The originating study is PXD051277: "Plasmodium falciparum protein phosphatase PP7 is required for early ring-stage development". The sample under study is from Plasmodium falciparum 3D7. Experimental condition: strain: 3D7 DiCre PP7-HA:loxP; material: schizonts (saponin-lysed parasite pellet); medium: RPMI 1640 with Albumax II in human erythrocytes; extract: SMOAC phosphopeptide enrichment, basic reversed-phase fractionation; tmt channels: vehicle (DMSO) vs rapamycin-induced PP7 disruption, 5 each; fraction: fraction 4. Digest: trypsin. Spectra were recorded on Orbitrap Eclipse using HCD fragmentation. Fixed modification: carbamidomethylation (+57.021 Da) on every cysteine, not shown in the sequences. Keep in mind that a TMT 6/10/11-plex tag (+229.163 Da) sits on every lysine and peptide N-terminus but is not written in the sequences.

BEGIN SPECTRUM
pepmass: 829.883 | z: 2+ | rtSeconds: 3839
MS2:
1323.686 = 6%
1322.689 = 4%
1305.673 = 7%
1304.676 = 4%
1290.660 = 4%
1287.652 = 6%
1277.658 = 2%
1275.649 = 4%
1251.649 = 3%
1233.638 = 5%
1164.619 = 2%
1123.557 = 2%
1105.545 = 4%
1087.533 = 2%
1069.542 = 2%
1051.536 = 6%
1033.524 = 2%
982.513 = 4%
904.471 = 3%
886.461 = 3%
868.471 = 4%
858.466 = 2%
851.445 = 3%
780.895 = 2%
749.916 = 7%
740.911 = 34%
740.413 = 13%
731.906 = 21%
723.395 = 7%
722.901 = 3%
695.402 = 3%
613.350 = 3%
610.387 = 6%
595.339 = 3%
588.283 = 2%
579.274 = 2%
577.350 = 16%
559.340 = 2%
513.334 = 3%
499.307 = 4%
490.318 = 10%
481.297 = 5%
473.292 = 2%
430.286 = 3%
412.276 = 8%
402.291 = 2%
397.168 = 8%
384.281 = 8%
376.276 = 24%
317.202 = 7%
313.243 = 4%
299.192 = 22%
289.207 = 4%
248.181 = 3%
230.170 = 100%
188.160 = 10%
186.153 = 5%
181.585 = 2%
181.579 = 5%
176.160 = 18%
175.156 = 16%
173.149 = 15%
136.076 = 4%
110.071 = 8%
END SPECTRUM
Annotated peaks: 376.276 = y1; 490.318 = y2; 577.350 = y3; 740.413 = y4; 868.471 = y5; 982.513 = y6; 397.168 = b1; 473.292 = y2-NH3; 559.340 = y3-H2O; 851.445 = y5-NH3; 1051.536 = y7-H3PO4; 1164.619 = y8-H3PO4; 412.276 = b2-H3PO4; 579.274 = b3-H3PO4; 780.895 = precursor-H3PO4++; 136.076 = immonium Y; 230.170 = whole tag
Candidate peptides:
1) S[Phospho]IS[Phospho]NQYSNK, 99%
Modifications: phosphorylation on S1 and phosphorylation on S3
Explained intensity: 42%
Cleavages seen: 7 of 8
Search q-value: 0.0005
Source protein: Cation transporting P-ATPase (PF3D7_0504000, Q8I461)
Species: Plasmodium falciparum
Observed mass: 1657.751 Da
Order taken from the database: I2-S3